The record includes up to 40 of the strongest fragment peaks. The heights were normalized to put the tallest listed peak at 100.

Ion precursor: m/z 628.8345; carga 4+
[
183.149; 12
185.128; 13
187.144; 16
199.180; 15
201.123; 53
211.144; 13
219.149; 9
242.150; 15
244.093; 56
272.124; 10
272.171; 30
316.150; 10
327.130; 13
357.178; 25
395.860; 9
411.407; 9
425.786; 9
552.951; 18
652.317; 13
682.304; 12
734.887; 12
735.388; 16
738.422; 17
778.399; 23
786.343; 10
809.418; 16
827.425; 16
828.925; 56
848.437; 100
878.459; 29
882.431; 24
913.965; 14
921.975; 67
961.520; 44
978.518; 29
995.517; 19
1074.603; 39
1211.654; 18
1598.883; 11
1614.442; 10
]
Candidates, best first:
* TVDGALLSVTSGEAHLLPVNHEPR: near certain
Modifications: none
Formula: C109H178N32O36
Calculated monoisotopic mass: 2511.3082 Da
Explained intensity: 75%
Bonds covered: 14 of 23
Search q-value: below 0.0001
Protein match: Bifunctional ligase/repressor BirA (birA, Q8KGB5)
Taxon: Chlorobaculum tepidum
Precursor neutral mass: 2511.309 Da
Fragment matches:
[
183.149; 12 (internal-LP-CO)
185.128; 13 (internal-AL)
187.144; 16 (?)
199.180; 15 (?)
201.123; 53 (b2)
211.144; 13 (internal-LP)
219.149; 9 (?)
242.150; 15 (internal-GAL)
244.093; 56 (internal-DGA)
272.124; 10 (internal-VDG)
272.171; 30 (y2)
316.150; 10 (b3)
327.130; 13 (?)
357.178; 25 (internal-DGAL)
395.860; 9 (?)
411.407; 9 (?)
425.786; 9 (?)
552.951; 18 (y15+++)
652.317; 13 (y5)
682.304; 12 (?)
734.887; 12 (y13++)
735.388; 16 (y13++ iso1)
738.422; 17 (?)
778.399; 23 (y14++)
786.343; 10 (?)
809.418; 16 (?)
827.425; 16 (?)
828.925; 56 (y15++)
848.437; 100 (y7)
878.459; 29 (y16++)
882.431; 24 (?)
913.965; 14 (?)
921.975; 67 (y17++)
961.520; 44 (y8)
978.518; 29 (y18++)
995.517; 19 (?)
1074.603; 39 (y9)
1211.654; 18 (y10)
1598.883; 11 (?)
1614.442; 10 (?)
]

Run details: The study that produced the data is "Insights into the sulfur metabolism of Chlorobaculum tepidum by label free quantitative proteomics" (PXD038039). Sample: Chlorobaculum tepidum TLS. Label-free proteomics of the green sulfur bacterium Chlorobaculum tepidum at different metabolic states: sulfur production (10 h), start (20 h) and end (40 h) of sulfur consumption after incubation. Whole cell lysates and purified extracellular sulfur globules were analysed. Recorded for this sample: material: whole cell lysate; time: 40 hours post incubation. Peptides were generated by digestion with trypsin. The spectra were recorded with HCD fragmentation.